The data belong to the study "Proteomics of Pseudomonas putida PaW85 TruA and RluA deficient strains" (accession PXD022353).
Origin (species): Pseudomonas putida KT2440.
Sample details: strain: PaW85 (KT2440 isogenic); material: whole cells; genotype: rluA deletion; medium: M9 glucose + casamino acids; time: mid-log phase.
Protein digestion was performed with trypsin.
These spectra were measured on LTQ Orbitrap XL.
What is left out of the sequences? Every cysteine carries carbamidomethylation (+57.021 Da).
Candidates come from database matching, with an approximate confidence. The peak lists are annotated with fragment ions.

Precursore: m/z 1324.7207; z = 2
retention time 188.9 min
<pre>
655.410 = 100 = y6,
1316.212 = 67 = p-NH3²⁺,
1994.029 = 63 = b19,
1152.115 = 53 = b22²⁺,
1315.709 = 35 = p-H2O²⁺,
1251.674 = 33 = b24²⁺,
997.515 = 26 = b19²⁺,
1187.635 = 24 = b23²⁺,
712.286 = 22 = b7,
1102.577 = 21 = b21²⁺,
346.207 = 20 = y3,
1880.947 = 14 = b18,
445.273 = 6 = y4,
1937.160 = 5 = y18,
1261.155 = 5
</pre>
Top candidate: HGVSESDITIIRAPGAFEIPLVAQK - 90%
Formula: C119H194N32O36
Monoisotopic mass: 2647.4334 Da
Error: -2.5 ppm
Intensity explained: 99%
Bonds covered: 7 of 24
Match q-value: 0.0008
Residues whose order the peaks leave open: H1-D7, I8-E18, P20-L21